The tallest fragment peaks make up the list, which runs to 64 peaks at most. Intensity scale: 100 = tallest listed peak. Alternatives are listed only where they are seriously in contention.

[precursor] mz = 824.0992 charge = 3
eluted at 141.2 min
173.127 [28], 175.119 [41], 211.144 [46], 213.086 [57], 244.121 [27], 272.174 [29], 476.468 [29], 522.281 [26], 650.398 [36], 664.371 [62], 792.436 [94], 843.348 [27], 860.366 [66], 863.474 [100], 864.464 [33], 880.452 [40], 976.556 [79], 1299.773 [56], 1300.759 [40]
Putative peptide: SSDNDIDIPDVPLLLAQTFIQR
Confidence in the match: strong, 90%
Formula: C109H176N28O37
Share of listed intensity explained: 72%
Neutral mass: 2469.276 Da
Fragment matches: 863.474: y7 | 792.436: y6 | 976.556: y8 | 860.366: b8 | 664.371: y5 | 213.086: internal PD | 1299.773: y11 | 211.144: internal IP | 175.119: y1 | 650.398: y11++ | 843.348: b8-NH3

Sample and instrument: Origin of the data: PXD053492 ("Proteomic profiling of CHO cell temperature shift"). organism=Cricetulus griseus. The study asks how lowering culture temperature changes the proteome of a monoclonal antibody-producing CHO-K1 cell line. Shake-flask cultures were grown at 37 °C, and after 48 h some flasks were shifted to 31 °C while the others stayed at 37 °C. Cells were sampled for label-free LC-MS/MS proteomics. Recorded for this sample: strain: CHO-K1 (monoclonal antibody producing); material: cells; medium: SFM-II; treatment: 37 °C (no shift). Digestion: trypsin. Tandem mass spectra were obtained on Orbitrap Eclipse by means of HCD fragmentation.